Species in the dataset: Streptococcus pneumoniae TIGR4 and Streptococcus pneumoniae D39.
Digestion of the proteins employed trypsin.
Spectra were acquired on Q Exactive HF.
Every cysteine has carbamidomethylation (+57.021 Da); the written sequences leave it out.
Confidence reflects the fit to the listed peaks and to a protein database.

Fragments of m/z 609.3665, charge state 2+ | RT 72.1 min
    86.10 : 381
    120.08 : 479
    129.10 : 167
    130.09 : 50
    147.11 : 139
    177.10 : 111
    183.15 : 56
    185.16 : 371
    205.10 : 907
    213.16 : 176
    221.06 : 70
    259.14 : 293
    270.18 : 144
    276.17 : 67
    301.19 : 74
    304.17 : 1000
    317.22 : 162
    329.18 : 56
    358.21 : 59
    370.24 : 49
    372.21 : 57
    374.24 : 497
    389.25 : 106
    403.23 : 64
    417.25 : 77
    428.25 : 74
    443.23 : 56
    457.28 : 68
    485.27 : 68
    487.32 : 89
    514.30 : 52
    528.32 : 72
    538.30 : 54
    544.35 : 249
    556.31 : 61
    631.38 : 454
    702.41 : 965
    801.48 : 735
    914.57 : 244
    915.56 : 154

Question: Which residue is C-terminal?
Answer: K, that is, lysine.

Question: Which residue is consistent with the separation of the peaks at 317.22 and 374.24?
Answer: Subtraction gives 57.02, which matches the residue mass of glycine (G) (57.02).

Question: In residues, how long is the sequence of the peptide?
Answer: The peptide has 13 residues.

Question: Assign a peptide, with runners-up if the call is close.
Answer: FGVIVASGIGGIK
Match confidence: 99%
Could also be: none in contention

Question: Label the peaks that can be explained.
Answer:
86.10  immonium L/I
120.08  immonium F
129.10  y1-H2O
130.09  y1-NH3
147.11  y1
177.10  a2
185.16  VI-CO internal
205.10  b2
213.16  VI internal
270.18  GVI internal
276.17  a3
304.17  b3
317.22  y3
329.18  ASGI internal
374.24  y4
389.25  a4
417.25  b4
487.32  y5
544.35  y6
631.38  y7
702.41  y8
801.48  y9
914.57  y10

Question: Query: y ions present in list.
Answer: y1, y3, y4, y5, y6, y7, y8, y9 and y10.